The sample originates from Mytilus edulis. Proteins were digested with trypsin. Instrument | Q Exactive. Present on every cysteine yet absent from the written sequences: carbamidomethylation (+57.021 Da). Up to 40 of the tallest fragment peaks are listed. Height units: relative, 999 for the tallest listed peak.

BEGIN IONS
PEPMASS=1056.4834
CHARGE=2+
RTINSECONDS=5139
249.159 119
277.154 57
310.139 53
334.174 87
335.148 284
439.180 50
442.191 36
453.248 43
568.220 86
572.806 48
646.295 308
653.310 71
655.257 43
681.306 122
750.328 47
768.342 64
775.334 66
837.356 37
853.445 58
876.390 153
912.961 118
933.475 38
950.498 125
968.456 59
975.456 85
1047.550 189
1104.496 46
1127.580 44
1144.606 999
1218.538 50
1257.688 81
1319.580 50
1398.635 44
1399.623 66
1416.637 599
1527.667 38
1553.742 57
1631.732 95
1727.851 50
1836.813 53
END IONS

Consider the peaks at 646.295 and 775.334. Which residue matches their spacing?
The residue matching the gap of 129.039 is glutamate (E), residue mass 129.043.

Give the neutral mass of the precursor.
Result 2110.952 Da; calc: (m/z − 1.00728) × 2.

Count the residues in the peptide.
Peptide length = 18 residues.

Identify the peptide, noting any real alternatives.
* YIGFSQPTNEVTEPVDCR | almost certain, 99%

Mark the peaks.
  249.159 a(2)
  277.154 b(2)
  334.174 b(3)
  335.148 y(2)
  442.191 int(PTNE)
  646.295 y(5)
  775.334 y(6)
  876.390 y(7)
  975.456 y(8)
  1104.496 y(9)
  1218.538 y(10)
  1319.580 y(11)
  1398.635 y(12)-18
  1399.623 y(12)-17
  1416.637 y(12)
  1527.667 y(13)-17
  1631.732 y(14)
Another precursor seems to contribute: TVSPPDEELPPPPPELQNR (2+, m/z 1056.54): y(7) 853.445, y(8) 950.498, b(9) 968.456, y(9) 1047.550, y(10) 1144.606, y(11) 1257.688, y(15) 1727.851